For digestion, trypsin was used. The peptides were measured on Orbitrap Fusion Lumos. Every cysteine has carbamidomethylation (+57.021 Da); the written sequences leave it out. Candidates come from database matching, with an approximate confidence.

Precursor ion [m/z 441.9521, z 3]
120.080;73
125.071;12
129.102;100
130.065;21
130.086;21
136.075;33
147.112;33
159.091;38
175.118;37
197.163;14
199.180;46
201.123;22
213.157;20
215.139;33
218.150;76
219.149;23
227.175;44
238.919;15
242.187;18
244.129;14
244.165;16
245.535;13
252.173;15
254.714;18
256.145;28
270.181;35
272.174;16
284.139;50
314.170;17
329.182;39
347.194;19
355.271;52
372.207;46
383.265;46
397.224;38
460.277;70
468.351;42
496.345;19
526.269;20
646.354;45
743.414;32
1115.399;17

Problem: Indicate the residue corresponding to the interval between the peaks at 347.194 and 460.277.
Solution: The distance between the peaks is 113.083, which fits the residue mass of leucine or isoleucine (L/I), 113.084.

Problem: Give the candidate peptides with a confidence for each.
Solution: LKLLLPWLEAK, very high, 99%

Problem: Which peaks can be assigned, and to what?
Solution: 129.102 y1-H2O | 130.086 y1-NH3 | 147.112 y1 | 159.091 imm W | 201.123 y2-NH3 | 218.150 y2 | 242.187 b2 | 314.170 internal LEA | 329.182 y3-H2O | 347.194 y3 | 355.271 b3 | 372.207 y6²⁺ | 397.224 internal LPW | 460.277 y4 | 468.351 b4 | 526.269 internal PWLE | 646.354 y5 | 743.414 y6